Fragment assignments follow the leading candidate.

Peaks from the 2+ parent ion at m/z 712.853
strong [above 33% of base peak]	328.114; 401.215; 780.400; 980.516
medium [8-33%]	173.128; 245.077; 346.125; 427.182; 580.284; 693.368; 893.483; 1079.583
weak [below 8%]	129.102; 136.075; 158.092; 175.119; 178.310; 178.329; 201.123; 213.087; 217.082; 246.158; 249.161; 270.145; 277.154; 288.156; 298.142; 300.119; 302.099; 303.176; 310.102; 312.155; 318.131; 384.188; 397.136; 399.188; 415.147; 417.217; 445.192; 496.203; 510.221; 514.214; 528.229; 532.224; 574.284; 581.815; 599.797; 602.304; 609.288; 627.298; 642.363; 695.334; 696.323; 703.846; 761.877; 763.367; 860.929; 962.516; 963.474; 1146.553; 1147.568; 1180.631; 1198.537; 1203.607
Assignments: 175.119 (y1), 246.158 (y2), 303.176 (y3), 417.217 (y4), 580.284 (y5), 693.368 (y6), 780.400 (y7), 893.483 (y8), 980.516 (y9), 1079.583 (y10), 1180.631 (y11), 245.077 (b2), 346.125 (b3), 445.192 (b4), 532.224 (b5), 158.092 (y1-NH3), 763.367 (y7-NH3), 581.815 (y11-H2O^2+), 328.114 (b3-H2O), 427.182 (b4-H2O), 514.214 (b5-H2O), 627.298 (b6-H2O), 217.082 (a2), 318.131 (a3), 703.846 (parent-H2O^2+), 173.128 (TV-CO internal), 201.123 (TV internal), 249.161 (LY-CO internal), 270.145 (TVS-H2O internal), 277.154 (LY internal), 288.156 (TVS internal), 136.075 (Imm-Y)
Match: DETVSISLYNGAR
Confidence: 0.99
Modified residues: none | Calculated monoisotopic mass: 1423.6943 Da | Matched intensity: 78% | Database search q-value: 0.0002 | Measured neutral mass: 1423.691 Da

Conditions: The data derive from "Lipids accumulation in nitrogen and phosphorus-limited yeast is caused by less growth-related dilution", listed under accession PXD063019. The study covers Yarrowia lipolytica and Rhodotorula toruloides. Experimental condition: strain: IFO0880; material: cells; method: label-free data-dependent acquisition, Orbitrap Fusion Lumos. The peptides come from proteins digested with trypsin. Precursor fragmentation: HCD.